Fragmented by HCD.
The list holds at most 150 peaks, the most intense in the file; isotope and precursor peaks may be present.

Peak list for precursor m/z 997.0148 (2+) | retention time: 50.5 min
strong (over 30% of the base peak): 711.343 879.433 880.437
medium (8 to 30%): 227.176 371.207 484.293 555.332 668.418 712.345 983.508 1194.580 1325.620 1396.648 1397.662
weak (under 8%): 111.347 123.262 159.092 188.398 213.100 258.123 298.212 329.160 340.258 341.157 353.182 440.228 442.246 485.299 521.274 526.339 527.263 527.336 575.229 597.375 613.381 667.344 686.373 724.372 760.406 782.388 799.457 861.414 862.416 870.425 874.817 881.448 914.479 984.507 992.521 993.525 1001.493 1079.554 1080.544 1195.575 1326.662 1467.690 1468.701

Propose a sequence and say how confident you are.
LIIWAAMDSIPAPSSVQGH, 0.99

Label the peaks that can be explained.
879.433 -> y(9); 880.437 -> y(9)+i; 711.343 -> y(7); 668.418 -> b(6); 227.176 -> b(2); 1325.620 -> y(13); 1194.580 -> y(12); 1397.662 -> y(14)+i; 712.345 -> y(7)+i; 484.293 -> internal IIWA; 1396.648 -> y(14); 983.508 -> b(9)-H2O; 371.207 -> internal IWA; 597.375 -> b(5); 1079.554 -> y(11); 341.157 -> y(3); 782.388 -> y(8); 992.521 -> y(10); 340.258 -> b(3); 1195.575 -> y(12)+i; 993.525 -> y(10)+i; 881.448 -> y(9)+2i; 526.339 -> b(4); 861.414 -> y(9)-H2O; 1468.701 -> y(15)+i; 799.457 -> b(7); 442.246 -> internal IWAA; 527.263 -> y(5); 914.479 -> b(8); 213.100 -> y(2); 1467.690 -> y(15); 440.228 -> y(4); 862.416 -> y(9)-H2O+i; 1001.493 -> b(9); 984.507 -> b(9)-H2O+i; 485.299 -> internal IIWA+i; 329.160 -> internal WAA; 159.092 -> imm(W); 353.182 -> internal PAPS; 258.123 -> internal WA

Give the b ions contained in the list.
b2, b3, b4, b5, b6, b7, b8 and b9.

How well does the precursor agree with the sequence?
theoretical_mz=997.0142; error=+0.6 ppm.

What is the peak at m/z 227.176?
You are looking at b(2) at m/z 227.176, which corresponds to the first 2 residues (LI), charge 1+.

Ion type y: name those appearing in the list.
y2, y3, y4, y5, y7, y8, y9, y10, y11, y12, y13, y14 and y15.